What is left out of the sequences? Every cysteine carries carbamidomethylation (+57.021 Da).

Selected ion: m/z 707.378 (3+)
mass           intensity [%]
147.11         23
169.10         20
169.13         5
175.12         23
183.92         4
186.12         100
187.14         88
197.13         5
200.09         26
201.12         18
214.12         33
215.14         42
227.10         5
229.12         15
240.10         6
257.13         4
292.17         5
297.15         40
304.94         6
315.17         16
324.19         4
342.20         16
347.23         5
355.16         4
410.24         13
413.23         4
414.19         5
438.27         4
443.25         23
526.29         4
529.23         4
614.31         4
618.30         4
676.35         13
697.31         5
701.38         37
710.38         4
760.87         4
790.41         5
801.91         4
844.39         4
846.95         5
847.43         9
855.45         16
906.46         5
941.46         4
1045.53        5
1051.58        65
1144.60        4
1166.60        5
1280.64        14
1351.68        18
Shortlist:
#1 NVTIIDIANDPVSSKDYKK [almost certain, 99%]
Molecular formula: C93H154N24O32 | Theoretical neutral mass: 2119.1161 Da | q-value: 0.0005 | From protein: Phosphatidylinositol transfer protein N-terminal domain-containing protein (DPMN_100123, A0A9D4LGS8) | Precursor neutral mass: 2119.112 Da | Stretches of unproven order: N1-V2, D6-I7, N9-D10, S13-D16, Y17-K18
Annotated peaks: 186.12 -> a2 | 187.14 -> internal-TI-28 | 1051.58 -> y9 | 215.14 -> internal-TI | 297.15 -> b3-18 | 701.38 -> parent-18^3 | 214.12 -> b2 | 147.11 -> y1 | 1351.68 -> y12 | 201.12 -> internal-VT | 342.20 -> internal-IID | 315.17 -> b3 | 855.45 -> y7 | 229.12 -> internal-ID | 1280.64 -> y11 | 676.35 -> y12^2 | 410.24 -> b4-18 | 846.95 -> y15^2 | 1166.60 -> b11 | 169.13 -> internal-PV-28 | 790.41 -> y14^2 | 292.17 -> internal-YK | 197.13 -> internal-PV | 414.19 -> internal-DIAN | 438.27 -> y3 | 526.29 -> y9^2

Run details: Sample species: Dreissena polymorpha. The digesting enzyme was trypsin. The experiment used Q Exactive HF as its mass spectrometer.